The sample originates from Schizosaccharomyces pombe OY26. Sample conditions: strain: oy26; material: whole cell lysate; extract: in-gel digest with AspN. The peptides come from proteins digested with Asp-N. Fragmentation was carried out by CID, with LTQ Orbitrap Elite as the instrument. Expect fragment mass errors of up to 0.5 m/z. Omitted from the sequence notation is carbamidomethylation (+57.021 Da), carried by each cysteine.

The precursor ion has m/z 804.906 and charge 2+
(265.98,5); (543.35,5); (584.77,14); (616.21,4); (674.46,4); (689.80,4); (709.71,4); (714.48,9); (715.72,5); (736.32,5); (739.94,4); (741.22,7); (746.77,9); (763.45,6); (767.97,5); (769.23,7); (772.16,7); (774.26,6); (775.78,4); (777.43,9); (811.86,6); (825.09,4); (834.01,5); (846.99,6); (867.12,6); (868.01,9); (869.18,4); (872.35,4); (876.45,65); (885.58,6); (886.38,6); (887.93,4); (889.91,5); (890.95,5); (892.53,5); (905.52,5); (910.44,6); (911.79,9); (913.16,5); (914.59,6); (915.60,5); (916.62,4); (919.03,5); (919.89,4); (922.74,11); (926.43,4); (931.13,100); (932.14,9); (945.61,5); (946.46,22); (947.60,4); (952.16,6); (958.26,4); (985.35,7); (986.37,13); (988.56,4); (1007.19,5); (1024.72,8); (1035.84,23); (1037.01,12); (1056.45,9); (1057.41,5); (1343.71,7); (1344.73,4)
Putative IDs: {"DLLIHPNQGELLSC": 0.60}
Measured neutral mass: 1607.797 Da
Assignments:
b8 931.13
b8 iso1 932.14
b12 1343.71
b8-NH3 914.59
y2 265.98
b9 988.56
b12 iso1 1344.73